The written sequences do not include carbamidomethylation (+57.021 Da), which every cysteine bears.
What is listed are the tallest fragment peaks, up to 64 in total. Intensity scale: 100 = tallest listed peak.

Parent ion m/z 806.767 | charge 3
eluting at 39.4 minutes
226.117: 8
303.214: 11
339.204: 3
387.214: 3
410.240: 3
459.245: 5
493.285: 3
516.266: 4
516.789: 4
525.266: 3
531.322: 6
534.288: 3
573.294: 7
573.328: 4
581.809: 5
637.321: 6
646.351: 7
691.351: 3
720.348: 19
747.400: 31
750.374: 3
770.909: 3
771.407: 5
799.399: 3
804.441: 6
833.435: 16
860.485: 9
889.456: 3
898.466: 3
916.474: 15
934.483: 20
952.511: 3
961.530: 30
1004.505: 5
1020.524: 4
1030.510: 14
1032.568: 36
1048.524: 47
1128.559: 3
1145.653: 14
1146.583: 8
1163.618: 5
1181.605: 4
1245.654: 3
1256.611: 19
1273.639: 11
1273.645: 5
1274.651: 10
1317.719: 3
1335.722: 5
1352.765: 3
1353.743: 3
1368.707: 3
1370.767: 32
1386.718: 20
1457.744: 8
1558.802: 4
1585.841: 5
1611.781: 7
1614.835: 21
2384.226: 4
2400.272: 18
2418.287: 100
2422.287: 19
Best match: RVMFGEITNPQLATITDLDKR (confidence 0.99)
Modified residues: none
Chemical formula: C105H176N30O33S
Calculated monoisotopic mass: 2417.2737 Da
Bond coverage: 15 of 20
Protein's organism: Caulobacter vibrioides
Residues whose order the peaks leave open: R1-M3, G5-E6, L18-D19, K20-R21
Ion assignments:
303.214  y2
531.322  y4
646.351  y5
747.400  y6
860.485  y7
961.530  y8
1032.568  y9
516.789  y9²⁺
1145.653  y10
573.328  y10²⁺
1370.767  y12
1585.841  y14
387.214  b3
534.288  b4
720.348  b6
833.435  b7
934.483  b8
1048.524  b9
573.294  b10²⁺
1273.639  b11
637.321  b11²⁺
1386.718  b12
1457.744  b13
1558.802  b14
1352.765  y12-H2O
1353.743  y12-NH3
916.474  b8-H2O
1030.510  b9-H2O
1128.559  b10-NH3
1256.611  b11-NH3
1368.707  b12-H2O
770.909  b14-H2O²⁺
1020.524  a9
2418.287  precursor
226.117  internal-PQ
339.204  internal-PQL
410.240  internal-PQLA
771.407  b14-H2O²⁺ isotope
1274.651  b11 isotope

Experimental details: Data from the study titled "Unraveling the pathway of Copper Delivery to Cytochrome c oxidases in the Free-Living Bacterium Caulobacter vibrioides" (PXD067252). This one is from Caulobacter vibrioides NA1000. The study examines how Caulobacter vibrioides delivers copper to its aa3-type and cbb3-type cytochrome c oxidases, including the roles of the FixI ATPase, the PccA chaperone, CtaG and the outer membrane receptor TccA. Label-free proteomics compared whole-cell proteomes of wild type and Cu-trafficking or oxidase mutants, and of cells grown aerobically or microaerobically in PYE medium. The sample: strain: NA1000; material: whole cells. Protein cleavage by trypsin. The instrument in this experiment was timsTOF Pro.